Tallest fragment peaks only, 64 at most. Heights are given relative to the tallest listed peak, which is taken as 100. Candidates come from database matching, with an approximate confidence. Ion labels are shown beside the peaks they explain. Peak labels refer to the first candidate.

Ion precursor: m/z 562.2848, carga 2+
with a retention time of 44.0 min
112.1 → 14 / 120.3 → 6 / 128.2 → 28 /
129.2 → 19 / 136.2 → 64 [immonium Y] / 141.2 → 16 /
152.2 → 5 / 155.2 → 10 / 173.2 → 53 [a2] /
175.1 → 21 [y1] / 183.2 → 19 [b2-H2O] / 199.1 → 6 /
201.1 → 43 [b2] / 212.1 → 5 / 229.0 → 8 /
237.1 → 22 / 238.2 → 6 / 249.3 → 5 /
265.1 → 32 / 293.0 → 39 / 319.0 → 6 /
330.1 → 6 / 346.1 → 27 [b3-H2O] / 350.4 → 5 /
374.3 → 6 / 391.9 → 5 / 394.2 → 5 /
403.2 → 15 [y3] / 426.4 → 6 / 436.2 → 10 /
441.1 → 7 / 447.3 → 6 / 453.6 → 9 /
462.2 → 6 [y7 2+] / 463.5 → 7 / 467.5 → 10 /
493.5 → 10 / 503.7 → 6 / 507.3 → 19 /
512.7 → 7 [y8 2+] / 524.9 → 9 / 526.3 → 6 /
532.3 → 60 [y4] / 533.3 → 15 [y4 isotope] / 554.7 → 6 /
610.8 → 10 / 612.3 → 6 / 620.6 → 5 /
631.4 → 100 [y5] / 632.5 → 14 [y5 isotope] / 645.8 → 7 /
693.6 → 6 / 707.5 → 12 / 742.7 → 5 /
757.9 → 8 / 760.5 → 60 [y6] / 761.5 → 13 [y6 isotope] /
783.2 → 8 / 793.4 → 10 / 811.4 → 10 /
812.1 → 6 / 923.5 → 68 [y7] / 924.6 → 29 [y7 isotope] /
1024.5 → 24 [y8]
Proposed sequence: VTYEVEIDR
ID confidence: 99%
Modified residues: none; Elemental formula: C49H78N12O18; Monoisotopic mass: 1122.5557 Da; Matched intensity: 58%; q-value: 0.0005; Observed mass: 1122.555 Da

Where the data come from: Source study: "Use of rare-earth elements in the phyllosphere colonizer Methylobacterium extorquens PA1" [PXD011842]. The sample was prepared from Methylorubrum extorquens PA1. Cells lysed in 8 M urea by sonication, reduced with TCEP, alkylated with iodoacetamide, trypsin-digested, C18-desalted; nanoLC on a 50 cm EASY-Spray C18 column, Orbitrap Fusion DDA top-speed with HCD and ion-trap MS2. Sample conditions: strain: PA1; material: bacterial cells. Peptides were produced with trypsin as the protease. Precursors were fragmented using HCD; instrument: Orbitrap Fusion. Fragment tolerance: 0.5 m/z.